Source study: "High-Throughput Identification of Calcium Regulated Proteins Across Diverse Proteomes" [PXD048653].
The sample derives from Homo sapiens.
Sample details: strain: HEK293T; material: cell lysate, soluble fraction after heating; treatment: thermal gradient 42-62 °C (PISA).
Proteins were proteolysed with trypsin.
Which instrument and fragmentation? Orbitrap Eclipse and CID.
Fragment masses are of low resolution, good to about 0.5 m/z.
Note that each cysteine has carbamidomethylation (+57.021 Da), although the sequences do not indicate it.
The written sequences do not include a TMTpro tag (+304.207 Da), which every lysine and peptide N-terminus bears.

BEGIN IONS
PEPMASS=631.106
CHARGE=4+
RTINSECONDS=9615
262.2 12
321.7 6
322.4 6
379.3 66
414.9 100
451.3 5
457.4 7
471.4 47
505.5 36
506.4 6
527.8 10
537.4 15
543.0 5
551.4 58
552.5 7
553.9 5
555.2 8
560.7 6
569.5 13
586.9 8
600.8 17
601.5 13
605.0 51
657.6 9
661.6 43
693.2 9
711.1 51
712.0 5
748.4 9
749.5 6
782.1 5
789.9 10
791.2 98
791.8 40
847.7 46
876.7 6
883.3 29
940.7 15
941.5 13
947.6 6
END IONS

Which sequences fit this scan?
1. SLHDALCVLAQTVKDSR: 0.99

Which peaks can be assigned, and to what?
414.9 -> b5++, 791.2 -> y11++, 379.3 -> b4++, 551.4 -> b7++, 605.0 -> y8++, 711.1 -> y10++, 471.4 -> b6++, 847.7 -> y12++, 661.6 -> y9++, 505.5 -> b2 or y6++, 883.3 -> y13++, 600.8 -> b8++, 940.7 -> y14++, 569.5 -> y7++, 262.2 -> y2, 527.8 -> y11+++, 693.2 -> b10++, 657.6 -> b9++, 321.7 -> b3++, 782.1 -> y11-H2O++

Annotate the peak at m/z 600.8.
What appears at m/z 600.8 is b8++, namely the first 8 residues (SLHDALCV), charge 2+.